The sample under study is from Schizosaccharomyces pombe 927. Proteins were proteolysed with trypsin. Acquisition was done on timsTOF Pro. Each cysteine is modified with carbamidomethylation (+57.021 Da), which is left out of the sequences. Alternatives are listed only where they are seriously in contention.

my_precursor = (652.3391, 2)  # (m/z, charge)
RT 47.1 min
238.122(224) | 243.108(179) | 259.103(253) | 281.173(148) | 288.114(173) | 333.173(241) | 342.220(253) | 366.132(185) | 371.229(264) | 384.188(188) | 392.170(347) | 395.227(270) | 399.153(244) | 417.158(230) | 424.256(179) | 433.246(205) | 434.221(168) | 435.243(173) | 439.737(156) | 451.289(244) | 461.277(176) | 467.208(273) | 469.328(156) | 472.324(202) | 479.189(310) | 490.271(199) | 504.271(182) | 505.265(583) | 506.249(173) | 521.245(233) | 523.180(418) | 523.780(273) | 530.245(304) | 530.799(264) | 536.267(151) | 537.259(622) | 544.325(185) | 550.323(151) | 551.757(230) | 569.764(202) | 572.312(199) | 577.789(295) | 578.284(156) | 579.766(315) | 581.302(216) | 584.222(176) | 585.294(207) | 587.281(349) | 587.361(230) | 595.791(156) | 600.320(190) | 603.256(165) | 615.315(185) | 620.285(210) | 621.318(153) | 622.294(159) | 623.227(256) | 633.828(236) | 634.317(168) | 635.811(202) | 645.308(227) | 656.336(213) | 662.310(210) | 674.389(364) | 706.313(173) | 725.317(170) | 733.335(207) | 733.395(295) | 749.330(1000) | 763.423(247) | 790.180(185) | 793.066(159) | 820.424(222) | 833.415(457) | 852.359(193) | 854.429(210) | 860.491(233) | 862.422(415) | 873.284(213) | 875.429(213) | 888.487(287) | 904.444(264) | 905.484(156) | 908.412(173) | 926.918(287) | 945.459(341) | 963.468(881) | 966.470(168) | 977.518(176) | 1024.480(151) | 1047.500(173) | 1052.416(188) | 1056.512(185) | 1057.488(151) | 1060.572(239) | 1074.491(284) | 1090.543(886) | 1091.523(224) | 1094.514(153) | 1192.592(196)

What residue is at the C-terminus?
Lysine, K.

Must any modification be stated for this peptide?
No, none.

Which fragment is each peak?
y3 at 333.173, internal DEAT at 417.158, b4-H2O at 424.256, y4 at 434.221, y5 at 505.265, y10-H2O²⁺ at 537.259, y11-NH3²⁺ at 587.281, y11²⁺ at 595.791, y7 at 749.330, y8 at 862.422, y9-H2O at 945.459, y9 at 963.468, y10-NH3 at 1074.491, y10 at 1091.523

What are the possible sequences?
IVQTLDEATEGK, 0.99

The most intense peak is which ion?
That peak, m/z 749.330, is y7: the last 7 residues (DEATEGK), charge 1+.

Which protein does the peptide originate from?
Armadillo repeat protein involved in nucleocytoplasmic transport Syo2 (syo2, Q9P7W7), residues 132 to 143.